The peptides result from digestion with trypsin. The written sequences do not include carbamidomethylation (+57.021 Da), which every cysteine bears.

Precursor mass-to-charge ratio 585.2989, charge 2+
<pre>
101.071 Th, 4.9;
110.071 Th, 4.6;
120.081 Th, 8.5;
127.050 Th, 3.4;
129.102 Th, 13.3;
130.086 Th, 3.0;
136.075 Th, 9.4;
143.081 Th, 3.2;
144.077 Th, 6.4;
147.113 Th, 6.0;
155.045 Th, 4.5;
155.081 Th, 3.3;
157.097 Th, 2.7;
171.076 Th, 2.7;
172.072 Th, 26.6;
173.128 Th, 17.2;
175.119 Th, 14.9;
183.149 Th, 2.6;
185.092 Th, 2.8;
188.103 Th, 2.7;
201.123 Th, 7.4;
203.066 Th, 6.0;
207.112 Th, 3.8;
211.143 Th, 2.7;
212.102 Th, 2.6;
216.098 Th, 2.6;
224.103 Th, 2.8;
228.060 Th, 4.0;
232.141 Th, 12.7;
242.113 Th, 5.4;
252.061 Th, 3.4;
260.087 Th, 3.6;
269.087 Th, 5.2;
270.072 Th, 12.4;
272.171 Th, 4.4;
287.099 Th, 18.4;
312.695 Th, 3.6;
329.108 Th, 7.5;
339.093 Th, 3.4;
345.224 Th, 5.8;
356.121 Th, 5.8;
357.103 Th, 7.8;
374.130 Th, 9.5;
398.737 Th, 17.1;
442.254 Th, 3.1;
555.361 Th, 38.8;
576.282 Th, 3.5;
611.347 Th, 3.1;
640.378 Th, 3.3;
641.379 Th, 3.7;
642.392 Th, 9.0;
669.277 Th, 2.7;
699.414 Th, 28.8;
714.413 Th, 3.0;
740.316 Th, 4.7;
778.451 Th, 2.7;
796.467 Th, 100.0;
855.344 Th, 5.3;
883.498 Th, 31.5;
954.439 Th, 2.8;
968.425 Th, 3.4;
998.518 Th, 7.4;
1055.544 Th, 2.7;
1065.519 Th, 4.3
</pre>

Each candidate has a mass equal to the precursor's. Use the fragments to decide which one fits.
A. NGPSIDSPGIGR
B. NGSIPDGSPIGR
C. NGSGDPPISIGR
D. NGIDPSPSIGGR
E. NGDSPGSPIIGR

E (NGDSPGSPIIGR). Matched ions (b and y): 6 for A, 6 for B, 7 for C, 5 for D and 15 for E.

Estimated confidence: near certain
Identified fragments: a2 = 144.077, b2-NH3 = 155.045, internal PG = 155.081, internal SP-CO = 157.097, b2 = 172.072, y1 = 175.119, internal PI-CO = 183.149, internal SP = 185.092, internal DS = 203.066, internal PI = 211.143, internal SPG-H2O = 224.103, y2 = 232.141, internal SPG = 242.113, internal GDS = 260.087, b3-H2O = 269.087, b3-NH3 = 270.072, b3 = 287.099, y6-H2O²⁺ = 312.695, y3 = 345.224, b4-H2O = 356.121, b4-NH3 = 357.103, b4 = 374.130, y8²⁺ = 398.737, y9²⁺ = 442.254, y5 = 555.361, y6 = 642.392, y7 = 699.414, y8-H2O = 778.451, y8 = 796.467, y9 = 883.498, y10 = 998.518, y11 = 1055.544